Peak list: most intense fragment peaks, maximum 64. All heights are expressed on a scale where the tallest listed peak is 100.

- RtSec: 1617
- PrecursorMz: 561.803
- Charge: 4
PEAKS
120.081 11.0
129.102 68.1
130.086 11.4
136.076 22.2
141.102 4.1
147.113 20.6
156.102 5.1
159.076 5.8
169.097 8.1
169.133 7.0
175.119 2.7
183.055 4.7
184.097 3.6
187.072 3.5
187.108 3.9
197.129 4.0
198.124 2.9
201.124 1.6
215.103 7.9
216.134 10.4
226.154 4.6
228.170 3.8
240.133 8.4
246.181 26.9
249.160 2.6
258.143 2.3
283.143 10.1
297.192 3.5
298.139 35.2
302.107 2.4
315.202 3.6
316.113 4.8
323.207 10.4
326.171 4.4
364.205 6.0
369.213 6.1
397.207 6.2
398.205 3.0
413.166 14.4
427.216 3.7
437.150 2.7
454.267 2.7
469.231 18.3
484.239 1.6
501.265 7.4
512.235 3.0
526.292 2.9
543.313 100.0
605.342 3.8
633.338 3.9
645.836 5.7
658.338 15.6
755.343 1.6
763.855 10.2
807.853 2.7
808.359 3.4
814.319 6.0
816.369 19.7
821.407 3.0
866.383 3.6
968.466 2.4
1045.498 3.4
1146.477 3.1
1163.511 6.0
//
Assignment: SKVDAPVEKPPKFYPAEDVK
Reliability: 0.99
Chemical formula: C104H162N24O31 | Calculated monoisotopic mass: 2243.1838 Da | Share of listed intensity explained: 51% | Backbone bonds with an ion: 10 of 19 | Measured neutral mass: 2243.183 Da
Peak assignments: 120.081 imm. F, 129.102 y_1-H2O, 130.086 y_1-NH3, 136.076 imm. Y, 147.113 y_1, 198.124 b_2-H2O, 216.134 b_2, 228.170 y_2-H2O, 246.181 y_2, 297.192 b_3-H2O, 298.139 int(PAE), 315.202 b_3, 316.113 int(AED), 323.207 int(KPP), 326.171 int(PVE), 397.207 int(APVE), 413.166 int(PAED), 454.267 int(PVEK), 484.239 b_5-NH3, 501.265 b_5, 512.235 int(PAEDV), 526.292 b_10²⁺, 633.338 int(PPKFY), 645.836 y_11²⁺, 658.338 y_6, 821.407 y_7, 968.466 y_8

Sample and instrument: The sample under study is from Arabidopsis thaliana. Anti-FLAG immunoprecipitation from three-day-old seedlings; elution in SDS buffer, Coomassie gel, in-gel DTT reduction, iodoacetamide alkylation, trypsin digestion, acetonitrile peptide extraction; nanoLC-MS/MS on Q Exactive. Digested with trypsin. How were the ions fragmented? By HCD.